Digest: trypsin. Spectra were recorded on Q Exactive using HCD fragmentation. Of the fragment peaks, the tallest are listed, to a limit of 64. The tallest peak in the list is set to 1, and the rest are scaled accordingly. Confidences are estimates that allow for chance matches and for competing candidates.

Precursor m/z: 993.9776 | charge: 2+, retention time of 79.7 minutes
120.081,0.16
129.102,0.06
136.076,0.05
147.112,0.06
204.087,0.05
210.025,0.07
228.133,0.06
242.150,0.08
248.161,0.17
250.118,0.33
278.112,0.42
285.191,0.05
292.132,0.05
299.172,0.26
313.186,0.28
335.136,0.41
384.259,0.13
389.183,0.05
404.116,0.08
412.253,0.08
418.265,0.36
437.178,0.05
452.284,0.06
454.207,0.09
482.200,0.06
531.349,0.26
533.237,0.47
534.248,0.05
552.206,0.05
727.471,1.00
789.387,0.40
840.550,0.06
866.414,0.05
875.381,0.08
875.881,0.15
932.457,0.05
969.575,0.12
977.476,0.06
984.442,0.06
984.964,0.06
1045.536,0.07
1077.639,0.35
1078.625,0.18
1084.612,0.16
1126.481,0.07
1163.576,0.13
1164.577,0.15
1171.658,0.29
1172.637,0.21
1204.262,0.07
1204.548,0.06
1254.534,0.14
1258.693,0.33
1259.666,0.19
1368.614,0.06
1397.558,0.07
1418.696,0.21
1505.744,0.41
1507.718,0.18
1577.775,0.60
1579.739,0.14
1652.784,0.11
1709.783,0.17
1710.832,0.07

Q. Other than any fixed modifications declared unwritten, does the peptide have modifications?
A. Yes. Modification(s): carbamidomethylation on C6.

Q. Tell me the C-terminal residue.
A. K = lysine.

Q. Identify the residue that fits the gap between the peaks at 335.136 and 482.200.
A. It works out to 147.064, which fits phenylalanine (F) (residue mass 147.068).

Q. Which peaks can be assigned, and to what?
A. 120.081 [imm F], 129.102 [y1-H2O+], 136.076 [imm Y], 147.112 [y1+], 248.161 [y2+], 250.118 [a2+], 278.112 [b2+], 335.136 [b3+], 418.265 [y4+], 454.207 [a4+], 482.200 [b4+], 531.349 [y5+], 552.206 [b5-NH3+], 727.471 [y7+], 840.550 [y8+], 984.964 [precursor-H2O++], 1084.612 [y10+], 1171.658 [y11+], 1258.693 [y12+], 1418.696 [y13+], 1505.744 [y14+]

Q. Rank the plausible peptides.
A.
1. NYGFSC[Carbamidomethyl]SSDELPVLGLTK [99%]

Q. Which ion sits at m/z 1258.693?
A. The ion at m/z 1258.693 is y12+, corresponding to the last 12 residues (SSDELPVLGLTK), charge 1+.